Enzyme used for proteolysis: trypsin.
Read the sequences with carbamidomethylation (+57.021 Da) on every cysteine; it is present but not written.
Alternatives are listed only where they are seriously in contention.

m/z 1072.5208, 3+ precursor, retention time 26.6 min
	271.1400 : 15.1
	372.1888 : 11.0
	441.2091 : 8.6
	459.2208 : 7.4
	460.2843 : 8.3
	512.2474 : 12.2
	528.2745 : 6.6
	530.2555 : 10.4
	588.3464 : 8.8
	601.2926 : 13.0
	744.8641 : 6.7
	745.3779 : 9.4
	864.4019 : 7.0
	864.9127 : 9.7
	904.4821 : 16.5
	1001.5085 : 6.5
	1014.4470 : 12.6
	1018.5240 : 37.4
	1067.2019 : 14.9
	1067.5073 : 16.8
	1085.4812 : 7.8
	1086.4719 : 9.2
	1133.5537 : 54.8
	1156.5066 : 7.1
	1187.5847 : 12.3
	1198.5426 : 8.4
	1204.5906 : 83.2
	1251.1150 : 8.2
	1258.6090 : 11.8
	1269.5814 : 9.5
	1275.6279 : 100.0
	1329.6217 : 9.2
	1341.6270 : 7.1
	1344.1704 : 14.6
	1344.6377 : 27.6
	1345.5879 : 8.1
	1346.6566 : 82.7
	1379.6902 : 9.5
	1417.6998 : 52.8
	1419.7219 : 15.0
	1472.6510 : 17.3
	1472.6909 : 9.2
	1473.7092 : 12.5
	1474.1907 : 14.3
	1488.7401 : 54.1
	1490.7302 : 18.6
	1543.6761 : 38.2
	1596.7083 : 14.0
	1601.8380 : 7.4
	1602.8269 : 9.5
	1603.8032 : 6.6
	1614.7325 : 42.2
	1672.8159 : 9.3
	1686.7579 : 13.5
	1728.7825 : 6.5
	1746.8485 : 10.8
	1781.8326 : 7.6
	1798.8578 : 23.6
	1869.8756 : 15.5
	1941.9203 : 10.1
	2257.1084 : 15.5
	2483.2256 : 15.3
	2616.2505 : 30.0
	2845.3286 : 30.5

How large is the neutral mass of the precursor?
3214.541 Da, obtained as 3 × (m/z − 1.00728).

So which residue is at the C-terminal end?
Lysine [K].

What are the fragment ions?
y4 460.2843, y5 +Q 588.3464, y8 +STQ 904.4821, y9 +N 1018.5240, y10 +D 1133.5537, y11 +A 1204.5906, y12 +A 1275.6279, y13 +A 1346.6566, y14 +A 1417.6998, y15 +A 1488.7401, y15 2+ 744.8641, y16 +I 1601.8380, b3 +AAQ 271.1400, b4 +T 372.1888, b5 +S 459.2208, b6 +A 530.2555, b7 +A 601.2926, b14 1472.6510, b15 +A 1543.6761, b16 +A 1614.7325, b17 2+ +I 864.4019, b18 +A 1798.8578, b19 +A 1869.8756, y9-NH3 1001.5085, y12-NH3 1258.6090, y13-NH3 1329.6217, y24-NH3 2483.2256, b5-H2O 441.2091, b6-H2O 512.2474, b12-NH3 1198.5426, b16-H2O 1596.7083, b18-NH3 1781.8326

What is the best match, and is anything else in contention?
AAQTSAADQDQKEQAAIAAAAADNSTQQNAKK
Confidence: 0.99
Next best: -

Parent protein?
Protein phosphatase 2C homolog 2 (SMACR_06516, A0A8S8ZGC1), residues 409 to 440.